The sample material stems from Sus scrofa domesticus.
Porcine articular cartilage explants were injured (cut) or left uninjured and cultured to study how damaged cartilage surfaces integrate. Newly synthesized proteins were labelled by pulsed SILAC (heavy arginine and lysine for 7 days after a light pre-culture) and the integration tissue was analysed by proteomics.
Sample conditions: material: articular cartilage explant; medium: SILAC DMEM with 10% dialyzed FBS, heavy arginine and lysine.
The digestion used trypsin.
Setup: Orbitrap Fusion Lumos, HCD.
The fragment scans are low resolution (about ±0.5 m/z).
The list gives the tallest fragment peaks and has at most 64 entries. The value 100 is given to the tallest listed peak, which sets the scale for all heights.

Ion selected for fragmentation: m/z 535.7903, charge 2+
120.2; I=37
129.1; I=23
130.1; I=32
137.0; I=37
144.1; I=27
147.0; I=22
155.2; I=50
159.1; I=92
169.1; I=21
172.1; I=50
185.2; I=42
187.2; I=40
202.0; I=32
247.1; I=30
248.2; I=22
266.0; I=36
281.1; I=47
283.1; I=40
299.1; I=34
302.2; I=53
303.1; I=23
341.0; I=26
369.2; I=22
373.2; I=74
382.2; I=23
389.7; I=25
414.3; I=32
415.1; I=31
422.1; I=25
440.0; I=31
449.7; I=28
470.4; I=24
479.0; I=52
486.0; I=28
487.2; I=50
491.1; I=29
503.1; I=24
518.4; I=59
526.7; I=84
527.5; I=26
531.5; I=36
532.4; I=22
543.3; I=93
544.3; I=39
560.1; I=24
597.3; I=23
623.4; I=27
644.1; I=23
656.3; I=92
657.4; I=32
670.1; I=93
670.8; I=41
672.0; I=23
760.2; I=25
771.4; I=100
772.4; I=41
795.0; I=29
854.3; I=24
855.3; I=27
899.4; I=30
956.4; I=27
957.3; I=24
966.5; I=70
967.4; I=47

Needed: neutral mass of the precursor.
Subtract 1.00728 from the m/z and multiply the result by 2: 1069.566 Da.

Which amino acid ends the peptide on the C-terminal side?
K, that is, lysine.

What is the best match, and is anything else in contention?
NGQDLGIAFK[Label:13C(6)15N(2)] - near certain, 99%

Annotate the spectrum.
120.2 is immonium F, 137.0 is y1-H2O, 144.1 is a2, 155.2 is y1, 172.1 is b2, 283.1 is b3-NH3, 302.2 is y2, 373.2 is y3, 479.0 is y9^2, 526.7 is parent-H2O^2, 543.3 is y5, 544.3 is y5 iso1, 656.3 is y6, 657.4 is y6 iso1, 771.4 is y7, 772.4 is y7 iso1, 899.4 is b9-NH3 or y8, 956.4 is y9